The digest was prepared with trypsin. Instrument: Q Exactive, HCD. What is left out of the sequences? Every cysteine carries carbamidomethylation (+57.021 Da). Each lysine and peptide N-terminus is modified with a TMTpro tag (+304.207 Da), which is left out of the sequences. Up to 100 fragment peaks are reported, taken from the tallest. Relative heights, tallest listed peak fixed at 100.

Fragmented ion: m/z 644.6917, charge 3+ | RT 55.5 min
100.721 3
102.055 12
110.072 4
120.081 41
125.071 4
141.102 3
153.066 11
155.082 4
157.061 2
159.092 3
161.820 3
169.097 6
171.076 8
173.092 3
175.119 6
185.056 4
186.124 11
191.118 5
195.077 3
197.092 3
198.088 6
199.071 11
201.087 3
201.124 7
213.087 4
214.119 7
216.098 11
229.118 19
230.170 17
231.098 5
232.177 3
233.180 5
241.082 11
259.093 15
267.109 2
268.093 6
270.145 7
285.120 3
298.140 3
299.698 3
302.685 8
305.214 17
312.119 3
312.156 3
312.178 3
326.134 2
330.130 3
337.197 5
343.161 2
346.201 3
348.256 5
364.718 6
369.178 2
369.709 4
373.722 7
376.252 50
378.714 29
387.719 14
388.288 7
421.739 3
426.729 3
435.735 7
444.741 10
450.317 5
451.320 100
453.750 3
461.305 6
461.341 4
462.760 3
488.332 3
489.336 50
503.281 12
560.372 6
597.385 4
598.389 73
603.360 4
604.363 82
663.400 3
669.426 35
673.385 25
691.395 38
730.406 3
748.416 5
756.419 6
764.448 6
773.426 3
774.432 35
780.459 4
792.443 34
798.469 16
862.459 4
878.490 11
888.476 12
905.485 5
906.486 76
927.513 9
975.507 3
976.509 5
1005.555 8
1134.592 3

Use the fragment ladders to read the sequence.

Neutral mass 1931.053 Da (precursor m/z 644.6917, 3+).

Take water plus a proton (19.018) as the start and read the y series from the C-terminus:
y1 451.320: +432.302 = K(+304.21)
y2 598.389: +147.069 = F
y3 669.426: +71.037 = A
y4 798.469: +129.043 = E
y5 927.513: +129.044 = E
Between the last y ion and the whole peptide (MH+): 1004.55 = an unassigned stretch

b series read N-terminus first; origin at a proton (1.007):
b1 376.252: +375.245 = A with the terminal +304.21
b2 489.336: +113.084 = L/I
b3 604.363: +115.027 = D
b4 691.395: +87.032 = S
b5 792.443: +101.048 = T
b6 906.486: +114.043 = N
b7 1005.555: +99.069 = V
b8 1134.592: +129.037 = E

ALDSTNVEEAFK is the matched peptide, and its calculated mass is 1931.050 Da. These steps cannot tell L from I.

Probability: 0.99
Annotation: 102.06 = E immonium; 120.08 = F immonium; 173.09 = int EA-CO; 186.12 = int NV-CO; 198.09 = int TN-H2O; 201.09 = int EA; 201.12 = int LD-CO; 214.12 = int NV; 216.10 = int TN; 229.12 = int LD; 231.10 = int EE-CO; 241.08 = int EE-H2O; 259.09 = int EE; 299.70 = y2(2+); 305.21 = intact tag; 312.12 = int EEA-H2O; 330.13 = int EEA; 343.16 = int NVE; 348.26 = a1; 376.25 = b1; 451.32 = y1; 461.34 = a2; 489.34 = b2; 598.39 = y2; 604.36 = b3; 663.40 = a4; 669.43 = y3; 673.39 = b4-H2O; 691.40 = b4; 764.45 = a5; 774.43 = b5-H2O; 780.46 = y4-H2O; 792.44 = b5; 798.47 = y4; 878.49 = a6; 888.48 = b6-H2O; 906.49 = b6; 927.51 = y5; 1005.56 = b7; 1134.59 = b8